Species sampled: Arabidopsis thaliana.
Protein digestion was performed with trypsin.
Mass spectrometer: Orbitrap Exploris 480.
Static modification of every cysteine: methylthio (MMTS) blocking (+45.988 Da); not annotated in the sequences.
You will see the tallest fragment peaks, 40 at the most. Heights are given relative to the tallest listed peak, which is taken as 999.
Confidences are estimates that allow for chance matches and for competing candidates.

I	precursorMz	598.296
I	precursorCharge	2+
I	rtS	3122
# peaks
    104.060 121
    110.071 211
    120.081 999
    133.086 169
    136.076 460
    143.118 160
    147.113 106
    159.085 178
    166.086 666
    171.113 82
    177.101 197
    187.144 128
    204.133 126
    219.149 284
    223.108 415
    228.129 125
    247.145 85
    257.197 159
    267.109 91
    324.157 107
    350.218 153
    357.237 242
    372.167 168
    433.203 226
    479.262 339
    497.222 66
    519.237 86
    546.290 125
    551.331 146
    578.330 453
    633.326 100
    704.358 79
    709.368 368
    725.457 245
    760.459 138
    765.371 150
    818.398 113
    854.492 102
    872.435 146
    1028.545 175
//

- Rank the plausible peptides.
  VIHEVMYTGF [confident, 99%]

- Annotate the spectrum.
  166.086 -> y1, 223.108 -> y2, 324.157 -> y3, 350.218 -> b3, 479.262 -> b4, 578.330 -> b5, 709.368 -> b6, 872.435 -> b7, 267.109 -> HE internal, 110.071 -> imm. H, 120.081 -> imm. F, 136.076 -> imm. Y

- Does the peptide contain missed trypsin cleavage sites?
  No site was missed.

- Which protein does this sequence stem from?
  Lectin-like protein At1g53070 (At1g53070, Q9LNN2), residues 243 to 252.

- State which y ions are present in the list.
  y1, y2 and y3.